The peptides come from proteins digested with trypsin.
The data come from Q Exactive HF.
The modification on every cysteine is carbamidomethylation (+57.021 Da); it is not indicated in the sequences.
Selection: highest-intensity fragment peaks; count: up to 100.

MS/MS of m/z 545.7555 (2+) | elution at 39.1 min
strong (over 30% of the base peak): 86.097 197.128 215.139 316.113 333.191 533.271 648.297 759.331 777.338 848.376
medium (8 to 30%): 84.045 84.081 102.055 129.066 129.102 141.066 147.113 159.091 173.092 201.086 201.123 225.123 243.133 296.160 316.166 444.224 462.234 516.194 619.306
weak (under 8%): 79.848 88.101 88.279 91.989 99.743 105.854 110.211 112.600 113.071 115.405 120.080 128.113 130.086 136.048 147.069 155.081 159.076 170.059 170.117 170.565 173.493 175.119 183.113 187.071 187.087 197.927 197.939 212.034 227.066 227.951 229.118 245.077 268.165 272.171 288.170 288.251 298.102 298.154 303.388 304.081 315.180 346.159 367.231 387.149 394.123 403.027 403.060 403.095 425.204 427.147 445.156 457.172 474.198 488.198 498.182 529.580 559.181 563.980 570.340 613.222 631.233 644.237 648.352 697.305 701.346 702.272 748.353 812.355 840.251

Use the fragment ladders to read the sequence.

For precursor m/z 545.7555 and charge 2+: neutral mass 1089.496 Da.

For the y series, read from the C-terminus and start from water plus a proton (19.018):
y1 147.113: +128.095 = K
y2 333.191: +186.078 = W
y3 462.234: +129.043 = E
y4 533.271: +71.037 = A
y5 648.297: +115.026 = D
y6 777.338: +129.041 = E
y7 848.376: +71.038 = A
From the final y ion to the whole peptide (MH+): 242.13 = a gap that could be E + L/I, or K + N

The steps fix (242.13 Da)AEDAEWK, where a mass stands for residues that they leave open.

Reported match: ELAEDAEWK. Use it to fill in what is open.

Gap 242.13 -> EL (242.127)
Its calculated mass is 1089.498 Da, and the precursor gives 1089.496.

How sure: 0.99
Fragment matches: 84.045 -> imm. E-H2O, 84.081 -> imm. K-NH3, 86.097 -> imm. L/I, 102.055 -> a1, 129.102 -> y1-H2O, 130.086 -> y1-NH3, 147.113 -> y1, 159.076 -> DA-CO internal, 159.091 -> imm. W, 173.092 -> AE-CO internal, 187.071 -> DA internal, 201.086 -> AE internal, 215.139 -> a2, 225.123 -> b2-H2O, 227.066 -> ED-H2O internal, 243.133 -> b2, 245.077 -> ED internal, 296.160 -> b3-H2O, 298.102 -> AED-H2O internal, 315.180 -> y2-H2O, 316.113 -> AED internal, 316.166 -> y2-NH3, 333.191 -> y2, 387.149 -> AEDA internal, 425.204 -> b4-H2O, 444.224 -> y3-H2O, 445.156 -> EDAE internal, 462.234 -> y3, 533.271 -> y4, 648.297 -> y5, 759.331 -> y6-H2O, 777.338 -> y6, 848.376 -> y7